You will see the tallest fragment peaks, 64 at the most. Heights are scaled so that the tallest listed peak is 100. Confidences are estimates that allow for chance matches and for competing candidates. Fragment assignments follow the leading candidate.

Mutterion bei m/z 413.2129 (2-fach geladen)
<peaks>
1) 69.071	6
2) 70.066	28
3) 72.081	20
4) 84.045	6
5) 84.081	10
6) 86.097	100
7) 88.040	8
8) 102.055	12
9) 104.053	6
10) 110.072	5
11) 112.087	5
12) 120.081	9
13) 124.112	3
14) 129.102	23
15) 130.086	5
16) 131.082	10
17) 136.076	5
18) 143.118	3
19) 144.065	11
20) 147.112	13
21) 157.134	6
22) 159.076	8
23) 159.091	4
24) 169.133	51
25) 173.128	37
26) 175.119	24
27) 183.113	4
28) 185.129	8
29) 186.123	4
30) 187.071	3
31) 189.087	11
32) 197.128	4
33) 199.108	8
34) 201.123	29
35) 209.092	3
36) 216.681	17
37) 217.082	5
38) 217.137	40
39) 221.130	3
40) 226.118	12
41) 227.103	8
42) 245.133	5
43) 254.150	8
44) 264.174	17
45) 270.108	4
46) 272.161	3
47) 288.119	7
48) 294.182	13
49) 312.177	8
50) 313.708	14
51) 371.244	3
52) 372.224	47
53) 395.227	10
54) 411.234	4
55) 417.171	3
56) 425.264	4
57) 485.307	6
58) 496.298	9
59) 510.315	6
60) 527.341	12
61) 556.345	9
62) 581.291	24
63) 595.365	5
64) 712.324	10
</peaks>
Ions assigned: 147.112 y1+, 294.182 y2+, 395.227 y3+, 581.291 y5+, 712.324 y6+, 245.133 b2+, 129.102 y1-H2O+, 130.086 y1-NH3+, 217.137 a2+, 270.108 int. GET-H2O, 288.119 int. GET, 84.045 immonium E-H2O, 84.081 immonium K-NH3, 86.097 immonium L/I, 102.055 immonium E, 104.053 immonium M, 120.081 immonium F
Proposed peptide: IMGETFK [probable, 95%]
Modifications: none; Theoretical neutral mass: 824.4102 Da; Error: +1.2 ppm; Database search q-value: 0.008; Organism: Mus musculus; Measured neutral mass: 824.411 Da

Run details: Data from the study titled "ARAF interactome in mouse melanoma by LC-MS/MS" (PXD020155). Origin (species): Mus musculus. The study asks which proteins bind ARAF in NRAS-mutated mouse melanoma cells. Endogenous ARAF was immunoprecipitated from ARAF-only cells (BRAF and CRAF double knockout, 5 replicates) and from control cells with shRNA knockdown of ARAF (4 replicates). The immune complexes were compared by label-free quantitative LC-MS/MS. Conditions of this sample: strain: NRAS-mutated mouse melanoma cells; material: cultured melanoma cells; medium: HAM F-12 with 10% fetal bovine serum; extract: anti-ARAF immunoprecipitation, on-bead tryptic digest. Protease: trypsin. MS instrument: Q Exactive HF-X | fragmentation: HCD.